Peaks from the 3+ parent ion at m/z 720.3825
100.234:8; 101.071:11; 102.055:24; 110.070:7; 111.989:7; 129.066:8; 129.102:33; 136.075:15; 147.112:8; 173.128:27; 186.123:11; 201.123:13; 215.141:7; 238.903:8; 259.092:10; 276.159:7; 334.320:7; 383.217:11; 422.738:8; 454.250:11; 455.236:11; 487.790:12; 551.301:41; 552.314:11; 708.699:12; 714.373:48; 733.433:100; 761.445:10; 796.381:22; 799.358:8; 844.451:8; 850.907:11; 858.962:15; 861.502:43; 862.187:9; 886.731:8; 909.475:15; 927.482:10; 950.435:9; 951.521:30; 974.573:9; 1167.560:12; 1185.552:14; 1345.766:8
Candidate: EQGKEELLEEIQPLRGYK
Confidence in the match: 0.99
Formula: C95H155N25O32 | Mass error: -0.6 ppm | Explained intensity: 68% | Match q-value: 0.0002 | Protein's organism: Eubacterium maltosivorans
Fragment ions:
y1 147.112
y6 733.433
y7 861.502
y8 974.573
y8++ 487.790
y9++ 552.314
y11 1345.766
y14++ 858.962
y16++ 951.521
b8 927.482
b10 1185.552
y1-H2O 129.102
y7-NH3 844.451
y7-NH3++ 422.738
b7-H2O 796.381
b8-H2O 909.475
b8-H2O++ 455.236
b10-H2O 1167.560
a1 102.055
precursor-H2O+++ 714.373
int(GK) 186.123
int(EE) 259.092
Q immonium 101.071
Y immonium 136.075

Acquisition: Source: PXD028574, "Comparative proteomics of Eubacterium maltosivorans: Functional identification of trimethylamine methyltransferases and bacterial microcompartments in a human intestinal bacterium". The biological source of the sample is Eubacterium maltosivorans. Conditions of this sample: material: cells; medium: basal medium with 2.5 g/L peptone and 2.5 g/L yeast extract; time: late exponential phase. The peptides result from digestion with trypsin. These are HCD spectra acquired on Orbitrap Exploris 480.